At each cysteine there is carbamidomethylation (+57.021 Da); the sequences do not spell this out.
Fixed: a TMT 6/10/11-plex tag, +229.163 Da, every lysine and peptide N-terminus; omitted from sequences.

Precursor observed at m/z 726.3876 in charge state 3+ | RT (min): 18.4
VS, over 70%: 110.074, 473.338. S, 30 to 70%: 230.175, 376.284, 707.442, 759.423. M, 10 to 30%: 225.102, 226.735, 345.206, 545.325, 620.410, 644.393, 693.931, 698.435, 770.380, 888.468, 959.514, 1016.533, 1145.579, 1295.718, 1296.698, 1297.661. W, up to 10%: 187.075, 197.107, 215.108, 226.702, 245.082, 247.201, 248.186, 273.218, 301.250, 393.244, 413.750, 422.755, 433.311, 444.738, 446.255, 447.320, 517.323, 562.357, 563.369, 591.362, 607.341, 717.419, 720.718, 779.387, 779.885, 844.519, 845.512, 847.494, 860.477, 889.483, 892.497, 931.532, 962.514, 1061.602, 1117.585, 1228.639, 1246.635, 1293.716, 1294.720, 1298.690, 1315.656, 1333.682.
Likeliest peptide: DTVVDEAGETSHSFPK - 99%
Modifications: only the fixed ones
Formula: C89[13C]8H151N21[15N]2O33
Theoretical neutral mass: 2176.1054 Da
Precursor mass error: +16.3 ppm
Matched intensity: 76%
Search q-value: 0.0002
Fragment assignments: 110.074 is immonium H | 187.075 is internal-GE | 197.107 is internal-SH-CO | 215.108 is internal-VD | 225.102 is internal-SH | 230.175 is intact tag | 245.082 is internal-DE | 345.206 is b1 | 376.284 is y1 | 413.750 is y5-H2O(2+) | 422.755 is y5(2+) | 446.255 is b2 | 473.338 is y2 | 517.323 is a3 | 545.325 is b3 | 620.410 is y3 | 644.393 is b4 | 707.442 is y4 | 720.718 is precursor-NH3(3+) | 759.423 is b5 | 770.380 is b13-H2O(2+) | 779.387 is b13(2+) | 779.885 is b13(2+)+i | 844.519 is y5 | 845.512 is y5+i | 860.477 is a6 | 888.468 is b6 | 889.483 is b6+i | 931.532 is y6 | 959.514 is b7 | 1016.533 is b8 | 1117.585 is a9 | 1145.579 is b9 | 1228.639 is b10-H2O | 1246.635 is b10 | 1315.656 is b11-H2O | 1333.682 is b11

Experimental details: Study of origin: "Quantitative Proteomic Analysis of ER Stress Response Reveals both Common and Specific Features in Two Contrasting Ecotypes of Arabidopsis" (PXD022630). This sample is of Arabidopsis thaliana origin. Sample conditions: material: whole seedlings. The proteins had been digested by trypsin. Spectra were recorded on Q Exactive using HCD fragmentation.